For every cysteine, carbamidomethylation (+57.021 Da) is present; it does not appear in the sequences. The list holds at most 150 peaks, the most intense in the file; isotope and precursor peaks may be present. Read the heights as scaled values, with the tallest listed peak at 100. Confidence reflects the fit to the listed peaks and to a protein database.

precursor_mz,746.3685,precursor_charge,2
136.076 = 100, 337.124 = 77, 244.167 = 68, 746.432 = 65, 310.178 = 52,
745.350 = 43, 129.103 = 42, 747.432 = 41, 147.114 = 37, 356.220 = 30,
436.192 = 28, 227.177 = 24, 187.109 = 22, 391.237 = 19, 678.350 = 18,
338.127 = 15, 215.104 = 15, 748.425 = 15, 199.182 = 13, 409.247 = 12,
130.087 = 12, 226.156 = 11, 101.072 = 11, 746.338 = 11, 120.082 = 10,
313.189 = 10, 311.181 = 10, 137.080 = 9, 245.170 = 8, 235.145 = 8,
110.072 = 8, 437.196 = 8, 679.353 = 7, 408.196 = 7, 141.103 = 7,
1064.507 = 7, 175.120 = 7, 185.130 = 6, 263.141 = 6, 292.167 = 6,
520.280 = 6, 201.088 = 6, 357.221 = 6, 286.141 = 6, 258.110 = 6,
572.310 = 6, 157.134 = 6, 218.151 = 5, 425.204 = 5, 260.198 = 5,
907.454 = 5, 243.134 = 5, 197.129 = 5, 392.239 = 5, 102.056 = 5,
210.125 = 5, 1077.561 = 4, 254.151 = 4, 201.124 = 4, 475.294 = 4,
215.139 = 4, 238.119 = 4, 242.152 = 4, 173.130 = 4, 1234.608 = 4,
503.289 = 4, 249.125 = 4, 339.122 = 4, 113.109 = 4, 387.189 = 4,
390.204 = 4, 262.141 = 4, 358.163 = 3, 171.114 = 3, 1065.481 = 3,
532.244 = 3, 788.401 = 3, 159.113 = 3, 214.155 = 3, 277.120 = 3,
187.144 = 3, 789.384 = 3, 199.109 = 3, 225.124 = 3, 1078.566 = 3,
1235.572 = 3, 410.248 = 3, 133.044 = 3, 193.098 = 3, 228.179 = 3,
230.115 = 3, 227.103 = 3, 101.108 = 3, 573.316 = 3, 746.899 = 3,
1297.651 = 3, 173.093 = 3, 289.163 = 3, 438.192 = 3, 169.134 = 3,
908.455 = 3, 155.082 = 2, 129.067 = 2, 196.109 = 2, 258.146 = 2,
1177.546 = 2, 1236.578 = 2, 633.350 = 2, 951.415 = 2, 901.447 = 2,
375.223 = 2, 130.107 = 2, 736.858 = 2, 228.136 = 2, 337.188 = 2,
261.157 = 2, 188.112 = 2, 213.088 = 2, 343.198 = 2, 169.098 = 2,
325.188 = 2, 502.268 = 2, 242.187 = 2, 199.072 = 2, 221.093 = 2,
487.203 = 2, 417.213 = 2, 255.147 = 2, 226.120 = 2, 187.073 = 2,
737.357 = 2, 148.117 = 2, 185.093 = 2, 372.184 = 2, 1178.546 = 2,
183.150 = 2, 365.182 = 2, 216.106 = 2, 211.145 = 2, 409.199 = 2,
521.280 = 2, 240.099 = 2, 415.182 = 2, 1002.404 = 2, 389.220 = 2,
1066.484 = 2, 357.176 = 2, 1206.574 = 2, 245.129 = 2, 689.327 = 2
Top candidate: DVAEGLTQPGVYDK
P(correct): 90%
Precursor error: -1.9 ppm; Species: Candida albicans
Ions assigned: [(101.07, "immonium Q"), (101.11, "immonium K"), (102.06, "immonium E"), (129.10, "y_1-H2O"), (130.09, "y_1-NH3"), (130.11, "y_1-H2O 13C"), (136.08, "immonium Y"), (137.08, "immonium Y 13C"), (147.11, "y_1"), (148.12, "y_1 13C"), (187.11, "a_2"), (188.11, "a_2 13C"), (215.10, "b_2"), (216.11, "b_2 13C"), (240.10, "int(AEG-H2O)"), (254.15, "int(PGV)"), (258.11, "int(AEG)"), (258.15, "a_3"), (262.14, "y_2"), (286.14, "b_3"), (325.19, "int(LTQ-H2O)"), (343.20, "int(LTQ)"), (357.18, "int(VAEG)"), (387.19, "a_4"), (415.18, "b_4"), (417.21, "int(PGVY)"), (425.20, "y_3"), (532.24, "int(PGVYD)"), (678.35, "y_6"), (679.35, "y_6 13C"), (788.40, "y_7-H2O"), (789.38, "y_7-NH3"), (907.45, "y_8"), (908.46, "y_8 13C"), (1077.56, "y_10"), (1078.57, "y_10 13C")]

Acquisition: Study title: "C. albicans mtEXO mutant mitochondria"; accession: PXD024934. The sample derives from Candida albicans. Sample details: material: isolated mitochondria; extract: FASP trypsin digest. The sample was digested using trypsin. Spectra from LTQ Orbitrap Elite, fragmentation method HCD.